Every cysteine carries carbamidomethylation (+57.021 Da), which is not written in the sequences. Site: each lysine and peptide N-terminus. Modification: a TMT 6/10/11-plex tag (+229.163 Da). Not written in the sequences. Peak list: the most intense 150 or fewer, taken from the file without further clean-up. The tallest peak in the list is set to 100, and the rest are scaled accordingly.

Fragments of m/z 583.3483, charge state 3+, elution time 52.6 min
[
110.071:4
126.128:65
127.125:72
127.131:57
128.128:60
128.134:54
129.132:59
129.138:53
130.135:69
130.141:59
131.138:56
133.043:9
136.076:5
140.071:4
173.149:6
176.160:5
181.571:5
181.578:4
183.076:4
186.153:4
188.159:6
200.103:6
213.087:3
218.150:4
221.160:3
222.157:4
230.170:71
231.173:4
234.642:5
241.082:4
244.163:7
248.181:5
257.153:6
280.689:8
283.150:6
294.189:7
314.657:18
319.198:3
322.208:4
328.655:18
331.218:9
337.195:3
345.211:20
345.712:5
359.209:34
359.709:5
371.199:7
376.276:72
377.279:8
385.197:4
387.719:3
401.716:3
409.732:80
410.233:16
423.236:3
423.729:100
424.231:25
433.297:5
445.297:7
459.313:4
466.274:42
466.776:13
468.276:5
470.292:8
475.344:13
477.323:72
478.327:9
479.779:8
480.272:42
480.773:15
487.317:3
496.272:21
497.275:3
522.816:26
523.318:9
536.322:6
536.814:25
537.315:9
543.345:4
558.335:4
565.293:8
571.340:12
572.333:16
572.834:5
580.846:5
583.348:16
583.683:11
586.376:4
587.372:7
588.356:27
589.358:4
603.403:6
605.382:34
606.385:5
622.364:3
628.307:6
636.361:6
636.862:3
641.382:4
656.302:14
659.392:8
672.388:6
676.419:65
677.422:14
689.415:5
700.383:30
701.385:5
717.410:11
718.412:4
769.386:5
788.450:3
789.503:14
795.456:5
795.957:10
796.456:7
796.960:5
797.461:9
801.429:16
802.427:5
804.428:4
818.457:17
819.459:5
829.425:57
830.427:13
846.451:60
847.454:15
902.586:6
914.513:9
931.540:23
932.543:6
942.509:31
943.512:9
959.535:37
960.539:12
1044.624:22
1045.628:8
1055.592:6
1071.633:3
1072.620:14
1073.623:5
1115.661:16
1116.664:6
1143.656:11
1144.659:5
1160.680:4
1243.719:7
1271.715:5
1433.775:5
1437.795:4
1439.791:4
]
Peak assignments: y1 +K 376.276, y2 +T 477.323, y3 +Q 605.382, y4 +A 676.419, y5 +I 789.503, y6 +L 902.586, y8 +EE 1160.680, y8++ 580.846, b1 +T 331.218, b2 +R 487.317, b2++ 244.163, b4 +TE 717.410, b4++ 359.209, b5 +E 846.451, b5++ 423.729, b6 +L 959.535, b6++ 480.272, b7 +I 1072.620, b7++ 536.814, b8 +A 1143.656, b8++ 572.333, b9 +Q 1271.715, b9++ 636.361, y2-H2O 459.313, y3-H2O 587.372, y3-H2O++ 294.189, y4-NH3 659.392, y9-H2O 1243.719, y9-H2O++ 622.364, b2-NH3 470.292, b3-NH3 571.340, b4-NH3 700.383, b5-NH3 829.425, b6-NH3 942.509, b7-NH3 1055.592, a4 689.415, a5 818.457, a6 931.540, a7 1044.624, a8 1115.661, precursor+++ 583.348, internal AQ 200.103, cleaved tag 230.170, tag reporter 126.128, tag reporter 127.125, tag reporter 127.131, tag reporter 128.128, tag reporter 128.134, tag reporter 129.132, tag reporter 129.138, tag reporter 130.135, tag reporter 130.141, tag reporter 131.138, cleaved tag 13C 231.173, b4++ 13C 359.709, y1 13C 377.279, b5++ 13C 424.231, y2 13C 478.327, b6++ 13C 480.773, b7++ 13C 537.315, b8++ 13C 572.834, precursor+++ 13C 583.683, y3 13C 606.385, b9++ 13C 636.862, y4 13C 677.422, b4-NH3 13C 701.385, b4 13C 718.412, a5 13C 819.459, b5-NH3 13C 830.427, b5 13C 847.454, a6 13C 932.543, b6-NH3 13C 943.512, b6 13C 960.539, a7 13C 1045.628, b7 13C 1073.623, a8 13C 1116.664, b8 13C 1144.659
Top hit: TRTEELIAQTK
Confidence in the match: confident, 99%
Other possibilities: nothing close
Monoisotopic mass: 1747.0245 Da; Precursor mass error: -0.8 ppm; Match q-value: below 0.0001; From protein: Neurolysin, mitochondrial (Nln, Q91YP2); Protein positions: 59-69; Residues the ladder does not order: none

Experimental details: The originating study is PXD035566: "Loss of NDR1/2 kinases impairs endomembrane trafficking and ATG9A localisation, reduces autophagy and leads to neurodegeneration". Sample from Mus musculus. Sample conditions: strain: C57BL/6J background; material: hippocampus; time: postnatal day 20; extract: total proteome (phospho-enrichment flow-through), high-pH reversed-phase fraction; tmt mix: 5 control and 5 Ndr1/2 double knockout hippocampi; fraction: high-pH fraction 4. The proteins underwent trypsin digestion. These are HCD spectra acquired on Orbitrap Eclipse.